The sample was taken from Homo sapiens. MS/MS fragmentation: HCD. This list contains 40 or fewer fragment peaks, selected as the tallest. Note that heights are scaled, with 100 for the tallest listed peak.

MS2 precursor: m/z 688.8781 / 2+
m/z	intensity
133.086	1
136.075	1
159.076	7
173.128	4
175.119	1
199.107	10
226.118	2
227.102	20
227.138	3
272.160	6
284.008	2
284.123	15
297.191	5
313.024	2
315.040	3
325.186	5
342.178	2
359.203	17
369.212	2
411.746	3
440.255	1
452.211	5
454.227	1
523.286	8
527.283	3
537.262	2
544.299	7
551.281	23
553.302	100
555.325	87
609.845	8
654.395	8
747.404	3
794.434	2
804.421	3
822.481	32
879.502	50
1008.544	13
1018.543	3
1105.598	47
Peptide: TGLPEGPAVPVPSR
Assignment confidence: confident, 99%
Alternatives: nothing close
Mods: none
Precursor mass error: -3.1 ppm
Explained intensity: 92%
Protein match: Zinc transporter ZIP11 (SLC39A11, Q8N1S5)
Observed mass: 1375.742 Da
Order taken from the database: T1-G2, P7-A8, P10-V11, P12-S13
Ion assignments:
y11(2+): 553.302
y5: 555.325
y9: 879.502
y11: 1105.598
y8: 822.481
int PEGPAV: 551.281
int PE: 227.102
y3: 359.203
int PEG: 284.123
y10: 1008.544
int PE-28: 199.107
y6: 654.395
y12(2+): 609.845
y11-18(2+): 544.299
b2: 159.076
b3: 272.160
int GPAV: 325.186
int PEGPA: 452.211
b9-18: 804.421
y8(2+): 411.746
b6-18: 537.262
y3-17: 342.178
int GPA: 226.118
b4: 369.212
y1: 175.119
y9(2+): 440.255